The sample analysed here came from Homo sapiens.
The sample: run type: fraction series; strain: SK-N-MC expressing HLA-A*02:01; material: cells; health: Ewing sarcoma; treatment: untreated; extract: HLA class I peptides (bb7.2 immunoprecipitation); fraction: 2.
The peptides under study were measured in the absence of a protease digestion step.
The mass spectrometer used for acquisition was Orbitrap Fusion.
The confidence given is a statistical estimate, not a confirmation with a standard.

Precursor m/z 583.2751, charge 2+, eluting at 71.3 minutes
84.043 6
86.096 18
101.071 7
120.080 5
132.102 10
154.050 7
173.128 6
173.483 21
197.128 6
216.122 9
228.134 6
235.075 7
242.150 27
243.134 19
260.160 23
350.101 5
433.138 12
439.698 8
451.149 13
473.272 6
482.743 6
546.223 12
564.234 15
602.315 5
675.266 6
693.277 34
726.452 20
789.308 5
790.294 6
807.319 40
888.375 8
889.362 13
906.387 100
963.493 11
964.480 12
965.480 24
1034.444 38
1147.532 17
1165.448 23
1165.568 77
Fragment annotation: 132.10: y1+ +L | 260.16: y2+ +Q | 473.27: y4+ +NV | 602.32: y5+ +E | 235.08: b2+ +SM[Oxidation] | 350.10: b3+ +D | 451.15: b4+ +T | 564.23: b5+ +L | 693.28: b6+ +E | 807.32: b7+ +N | 906.39: b8+ +V | 1034.44: b9+ +Q | 242.15: y2-H2O+ | 243.13: y2-NH3+ | 433.14: b4-H2O+ | 546.22: b5-H2O+ | 675.27: b6-H2O+ | 789.31: b7-H2O+ | 790.29: b7-NH3+ | 888.38: b8-H2O+ | 889.36: b8-NH3+ | 228.13: int VQ | 86.10: imm L/I | 101.07: imm Q
Putative peptide: SM[Oxidation]DTLENVQL [almost certain, 99%]
PTMs: oxidation on M2 | Formula: C47H80N12O20S | Mass error: +2.1 ppm | Explained intensity: 63% | Observed mass: 1164.536 Da | Order not shown by the fragments: S1-M2